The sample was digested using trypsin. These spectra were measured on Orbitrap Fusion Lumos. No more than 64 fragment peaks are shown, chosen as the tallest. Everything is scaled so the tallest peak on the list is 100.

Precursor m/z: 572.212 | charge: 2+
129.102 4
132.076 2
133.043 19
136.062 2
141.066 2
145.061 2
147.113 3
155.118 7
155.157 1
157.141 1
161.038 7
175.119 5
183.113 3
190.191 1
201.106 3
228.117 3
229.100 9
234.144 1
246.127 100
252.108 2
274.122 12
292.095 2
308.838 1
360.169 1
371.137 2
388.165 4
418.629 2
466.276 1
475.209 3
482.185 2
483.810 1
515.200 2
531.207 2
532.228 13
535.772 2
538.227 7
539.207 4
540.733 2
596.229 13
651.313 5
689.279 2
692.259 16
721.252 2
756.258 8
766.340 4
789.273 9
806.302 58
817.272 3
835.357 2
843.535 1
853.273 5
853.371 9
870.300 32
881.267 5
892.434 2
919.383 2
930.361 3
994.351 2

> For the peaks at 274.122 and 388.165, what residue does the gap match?
Measured gap 114.043 versus residue mass 114.043: a match to asparagine (N).

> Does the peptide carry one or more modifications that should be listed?
Yes, the peptide is modified: carbamidomethylation on C1, carbamidomethylation on C4, carbamidomethylation on C7 and oxidation on M8.

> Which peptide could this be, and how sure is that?
C[+57.0215]INC[+57.0215]GGC[+57.0215]M[+15.9949]R
Conf.: 99%
Not ruled out: none close

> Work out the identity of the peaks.
133.043 [a1+], 175.119 [y1+], 246.127 [a2+], 274.122 [b2+], 360.169 [a3+], 371.137 [b3-NH3+], 388.165 [b3+], 475.209 [y4-CH4SO+], 482.185 [y3+], 532.228 [y5-CH4SO+], 539.207 [y4+], 596.229 [y5+], 692.259 [y6-CH4SO+], 756.258 [y6+], 806.302 [y7-CH4SO+], 853.273 [y7-NH3+], 870.300 [y7+], 919.383 [y8-CH4SO+]
Likely co-fragmented peptide: SGM[+15.9949]SDLGC[+57.0215]SSK [z=2] - 145.061 [b2+], 147.113 [y1+], 234.144 [y2+], 292.095 [b3+], 538.227 [y5+], 651.313 [y6+], 766.340 [y7+], 853.371 [y8+]